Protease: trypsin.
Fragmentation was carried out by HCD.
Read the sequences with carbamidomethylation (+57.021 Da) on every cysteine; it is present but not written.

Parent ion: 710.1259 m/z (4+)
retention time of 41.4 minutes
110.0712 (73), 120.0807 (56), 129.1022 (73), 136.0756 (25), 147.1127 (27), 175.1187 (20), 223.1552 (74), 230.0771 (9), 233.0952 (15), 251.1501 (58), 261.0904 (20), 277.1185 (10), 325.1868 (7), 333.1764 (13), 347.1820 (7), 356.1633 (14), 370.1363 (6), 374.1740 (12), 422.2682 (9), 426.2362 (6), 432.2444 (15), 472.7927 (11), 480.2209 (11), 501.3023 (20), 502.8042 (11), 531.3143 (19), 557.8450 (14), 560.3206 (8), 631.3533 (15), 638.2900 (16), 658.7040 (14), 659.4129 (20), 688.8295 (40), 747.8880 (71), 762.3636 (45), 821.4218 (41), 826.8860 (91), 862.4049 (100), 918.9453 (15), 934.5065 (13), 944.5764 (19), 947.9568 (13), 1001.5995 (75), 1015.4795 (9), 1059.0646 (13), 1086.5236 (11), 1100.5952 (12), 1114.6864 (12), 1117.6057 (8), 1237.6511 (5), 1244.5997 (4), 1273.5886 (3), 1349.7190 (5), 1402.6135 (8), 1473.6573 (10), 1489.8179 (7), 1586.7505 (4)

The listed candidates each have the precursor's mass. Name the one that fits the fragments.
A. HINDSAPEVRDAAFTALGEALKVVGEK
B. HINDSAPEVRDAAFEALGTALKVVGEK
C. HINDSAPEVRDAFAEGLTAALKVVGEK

B

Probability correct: 0.99
Annotated peaks:
- imm H, 110.0712
- imm F, 120.0807
- y1-H2O, 129.1022
- y1, 147.1127
- a2, 223.1552
- int ND, 230.0771
- b2, 251.1501
- int FE, 277.1185
- y3, 333.1764
- b3-H2O, 347.1820
- y8^2, 422.2682
- y4, 432.2444
- y9^2, 472.7927
- b4, 480.2209
- y10^2, 501.3023
- y5, 531.3143
- y11^2, 557.8450
- b6, 638.2900
- y19^3, 658.7040
- y6, 659.4129
- b13^2, 688.8295
- b14^2, 762.3636
- b15^2, 826.8860
- b16^2, 862.4049
- b17^2, 918.9453
- y9, 944.5764
- y10, 1001.5995
- y21^2, 1100.5952
- y11, 1114.6864